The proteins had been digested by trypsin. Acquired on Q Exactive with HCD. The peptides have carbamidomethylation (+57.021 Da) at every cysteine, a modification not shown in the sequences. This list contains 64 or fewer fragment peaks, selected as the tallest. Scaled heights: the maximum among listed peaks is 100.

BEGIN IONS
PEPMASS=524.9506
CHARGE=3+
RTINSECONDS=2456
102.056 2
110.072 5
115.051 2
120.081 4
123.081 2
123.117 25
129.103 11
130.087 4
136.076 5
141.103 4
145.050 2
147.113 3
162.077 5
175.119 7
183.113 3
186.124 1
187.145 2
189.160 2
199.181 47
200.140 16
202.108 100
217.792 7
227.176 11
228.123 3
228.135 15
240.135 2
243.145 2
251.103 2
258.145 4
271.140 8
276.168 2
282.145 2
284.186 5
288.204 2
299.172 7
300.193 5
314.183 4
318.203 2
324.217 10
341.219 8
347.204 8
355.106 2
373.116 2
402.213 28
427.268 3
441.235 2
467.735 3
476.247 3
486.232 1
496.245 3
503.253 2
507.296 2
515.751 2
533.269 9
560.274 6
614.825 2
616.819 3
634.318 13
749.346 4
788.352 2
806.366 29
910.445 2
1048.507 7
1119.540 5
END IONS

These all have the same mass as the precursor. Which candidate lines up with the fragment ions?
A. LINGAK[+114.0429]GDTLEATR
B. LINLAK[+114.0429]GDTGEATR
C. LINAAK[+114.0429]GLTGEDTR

Candidate B. Match counts for b and y ions: 7 for A, 14 for B and 5 for C.

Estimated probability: 0.99
Ion assignments: 102.056 imm. E, 175.119 y(1), 199.181 a(2), 227.176 b(2), 276.168 y(2), 299.172 int. NLA, 341.219 b(3), 347.204 y(3), 427.268 int. LAK[+114.0429], 476.247 y(4), 486.232 int. AK[+114.0429]GD, 515.751 y(9)-H2O(2+), 533.269 y(5), 560.274 y(10)(2+), 616.819 y(11)(2+), 634.318 y(6), 749.346 y(7), 788.352 y(8)-H2O, 806.366 y(8), 1048.507 y(9), 1119.540 y(10)